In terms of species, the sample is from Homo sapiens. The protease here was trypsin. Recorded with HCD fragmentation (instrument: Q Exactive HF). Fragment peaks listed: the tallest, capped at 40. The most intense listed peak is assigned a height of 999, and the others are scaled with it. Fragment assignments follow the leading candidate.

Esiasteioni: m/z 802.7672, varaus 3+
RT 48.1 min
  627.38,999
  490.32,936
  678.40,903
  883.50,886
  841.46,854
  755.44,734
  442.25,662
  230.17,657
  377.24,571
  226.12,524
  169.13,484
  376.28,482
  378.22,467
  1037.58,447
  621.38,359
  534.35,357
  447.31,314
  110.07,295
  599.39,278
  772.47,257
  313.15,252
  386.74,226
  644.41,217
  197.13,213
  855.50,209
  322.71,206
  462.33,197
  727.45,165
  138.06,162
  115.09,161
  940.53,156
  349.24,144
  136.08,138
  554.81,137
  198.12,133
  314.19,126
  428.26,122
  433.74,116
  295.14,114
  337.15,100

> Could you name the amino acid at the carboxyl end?
K = lysine.

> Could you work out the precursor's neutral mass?
It is 2405.280 Da, since (m/z − 1.00728) × 3 gives that value.

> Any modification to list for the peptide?
Yes, record a TMT 6/10/11-plex tag on the N-terminus and a TMT 6/10/11-plex tag on K18.

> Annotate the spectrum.
y1 = 376.28, y2 = 447.31, y3 = 534.35, y4 = 621.38, y5 = 678.40, y6 = 841.46, y7 = 940.53, y8 = 1037.58, b1 = 377.24, b2 = 490.32, b3 = 627.38, b3²⁺ = 314.19, b4 = 755.44, b4²⁺ = 378.22, b5 = 883.50, b5²⁺ = 442.25, b7²⁺ = 554.81, b5-NH3²⁺ = 433.74, a1 = 349.24, a2 = 462.33, a3 = 599.39, a4 = 727.45, a5 = 855.50, int. PV-CO = 169.13, int. PV = 197.13, int. QP-CO = 198.12, int. QP = 226.12, int. PQS-H2O = 295.14, int. PQS = 313.15, immonium H = 110.07, immonium Y = 136.08, tag ion = 230.17

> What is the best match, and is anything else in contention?
[+229.1629]-FIHQQPQSSSPVYGSSAK[+229.1629] - very strong

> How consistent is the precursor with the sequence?
The m/z should be 802.7654 in theory, so the error is +2.2 ppm.